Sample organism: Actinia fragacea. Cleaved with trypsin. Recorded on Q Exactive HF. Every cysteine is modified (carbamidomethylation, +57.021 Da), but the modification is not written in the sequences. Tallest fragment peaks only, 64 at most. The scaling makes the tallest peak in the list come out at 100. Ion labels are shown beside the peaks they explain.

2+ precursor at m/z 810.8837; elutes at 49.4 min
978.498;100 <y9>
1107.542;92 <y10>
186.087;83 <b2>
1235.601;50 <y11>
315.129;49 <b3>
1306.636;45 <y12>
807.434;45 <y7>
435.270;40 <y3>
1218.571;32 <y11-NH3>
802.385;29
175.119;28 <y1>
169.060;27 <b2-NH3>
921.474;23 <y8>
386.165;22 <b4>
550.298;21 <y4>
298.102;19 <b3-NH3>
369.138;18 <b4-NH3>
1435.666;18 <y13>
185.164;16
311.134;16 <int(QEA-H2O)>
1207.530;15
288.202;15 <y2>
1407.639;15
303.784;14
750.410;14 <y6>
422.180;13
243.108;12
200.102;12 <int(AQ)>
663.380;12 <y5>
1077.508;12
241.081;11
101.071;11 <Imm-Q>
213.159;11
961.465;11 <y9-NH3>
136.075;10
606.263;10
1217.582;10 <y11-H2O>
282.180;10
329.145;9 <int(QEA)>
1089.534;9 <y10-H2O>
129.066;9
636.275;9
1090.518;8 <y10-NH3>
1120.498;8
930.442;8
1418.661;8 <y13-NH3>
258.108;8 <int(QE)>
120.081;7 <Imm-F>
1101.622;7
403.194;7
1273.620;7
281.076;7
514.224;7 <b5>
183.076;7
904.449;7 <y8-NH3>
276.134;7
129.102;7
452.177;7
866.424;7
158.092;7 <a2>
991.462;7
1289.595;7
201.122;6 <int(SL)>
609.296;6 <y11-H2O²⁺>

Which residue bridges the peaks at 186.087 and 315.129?
The peaks are 129.042 apart, matching glutamate (E) with residue mass 129.043.

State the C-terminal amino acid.
R, that is, arginine.

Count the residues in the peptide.
A total of 15 residues.

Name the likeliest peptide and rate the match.
1. GQEAQEGNGSLDFLR (99%)
Another precursor seems to contribute: LVSLSEQNLVDCSR (2+), giving 213.159 b2 | 422.180 y3 | 636.275 y5 | 991.462 y8 | 1120.498 y9 | 1207.530 y10